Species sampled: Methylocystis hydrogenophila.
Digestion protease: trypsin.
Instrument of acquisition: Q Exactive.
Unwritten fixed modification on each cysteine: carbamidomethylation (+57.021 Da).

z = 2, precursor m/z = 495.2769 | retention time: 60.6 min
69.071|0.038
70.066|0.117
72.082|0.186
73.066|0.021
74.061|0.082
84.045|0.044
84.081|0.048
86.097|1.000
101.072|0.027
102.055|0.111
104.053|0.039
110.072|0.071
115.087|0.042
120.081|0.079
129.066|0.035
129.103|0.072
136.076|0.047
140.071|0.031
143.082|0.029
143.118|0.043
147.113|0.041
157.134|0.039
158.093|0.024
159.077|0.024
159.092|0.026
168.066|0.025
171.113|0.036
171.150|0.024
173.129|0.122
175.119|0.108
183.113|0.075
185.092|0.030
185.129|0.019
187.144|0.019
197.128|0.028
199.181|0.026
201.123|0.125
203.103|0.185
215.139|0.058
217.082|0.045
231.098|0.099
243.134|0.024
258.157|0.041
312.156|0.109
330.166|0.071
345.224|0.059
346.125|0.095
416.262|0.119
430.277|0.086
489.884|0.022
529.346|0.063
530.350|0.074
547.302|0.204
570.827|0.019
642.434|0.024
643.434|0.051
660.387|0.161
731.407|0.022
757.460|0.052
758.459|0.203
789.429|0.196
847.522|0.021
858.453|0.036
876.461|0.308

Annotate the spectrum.
y1+ +R 175.12
y3+ +GL 345.22
y4+ +A 416.26
y5+ +M 547.30
y6+ +L 660.39
y7+ +E 789.43
y8+ +S 876.46
b2+ +IS 201.12
b3+ +E 330.17
y1-NH3+ 158.09
y8-H2O+ 858.45
b2-H2O+ 183.11
b3-H2O+ 312.16
a2+ 173.13
internal AG-CO 101.07
internal AG 129.07
internal GL-CO 143.12
internal GL 171.11
internal EL-CO 215.14
internal SE 217.08
internal EL 243.13
immonium E-H2O 84.05
immonium L/I 86.10
immonium E 102.06
immonium M 104.05

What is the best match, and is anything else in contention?
  ISELMAGLR (very high, 99%)

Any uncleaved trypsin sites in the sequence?
Missed sites: 0.

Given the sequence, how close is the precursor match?
The error is +1.7 ppm relative to the theoretical m/z of 495.2761.

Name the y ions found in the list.
y1, y3, y4, y5, y6, y7 and y8.

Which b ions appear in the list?
b2 and b3.